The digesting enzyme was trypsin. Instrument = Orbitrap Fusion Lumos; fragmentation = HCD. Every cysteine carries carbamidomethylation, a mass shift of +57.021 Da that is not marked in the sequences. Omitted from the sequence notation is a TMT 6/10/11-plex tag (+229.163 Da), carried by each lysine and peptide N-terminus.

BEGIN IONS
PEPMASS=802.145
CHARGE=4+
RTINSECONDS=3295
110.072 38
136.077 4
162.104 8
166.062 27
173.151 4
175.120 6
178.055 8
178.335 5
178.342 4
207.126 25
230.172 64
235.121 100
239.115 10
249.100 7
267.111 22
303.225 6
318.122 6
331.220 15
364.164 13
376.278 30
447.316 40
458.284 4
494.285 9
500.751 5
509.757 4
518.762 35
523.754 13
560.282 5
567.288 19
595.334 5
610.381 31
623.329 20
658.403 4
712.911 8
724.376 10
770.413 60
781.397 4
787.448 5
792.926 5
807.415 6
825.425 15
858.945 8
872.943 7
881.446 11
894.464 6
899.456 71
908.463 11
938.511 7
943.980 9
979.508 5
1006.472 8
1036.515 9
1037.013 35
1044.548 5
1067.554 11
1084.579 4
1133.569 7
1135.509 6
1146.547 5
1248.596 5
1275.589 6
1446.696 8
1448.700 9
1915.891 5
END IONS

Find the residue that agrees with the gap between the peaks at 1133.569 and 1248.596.
The gap amounts to 115.027; the matching residue is aspartate (D) at residue mass 115.027.

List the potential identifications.
TYETTLEKCCAAADPHECYAK
Certainty: 0.99

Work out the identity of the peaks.
mz,ion
376.278,y1
447.316,y2
610.381,y3
770.413,y4
899.456,y5
1036.515,y6
518.762,y6^2
1133.569,y7
567.288,y7^2
1248.596,y8
331.220,b1
494.285,b2
623.329,b3
724.376,b4
825.425,b5
938.511,b6
1067.554,b7
712.911,b8^2
792.926,b9^2
872.943,b10^2
908.463,b11^2
943.980,b12^2
979.508,b13^2
1037.013,b14^2
881.446,y5-18
509.757,y6-18^2
807.415,b5-18
303.225,a1
595.334,a3
207.126,int PH-28
235.121,int PH
239.115,int HE-28
249.100,int HE-18
267.111,int HE
364.164,int PHE
110.072,imm(H)
136.077,imm(Y)
230.172,intact tag

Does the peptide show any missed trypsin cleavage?
Missed cleavage count: 1; located after K8.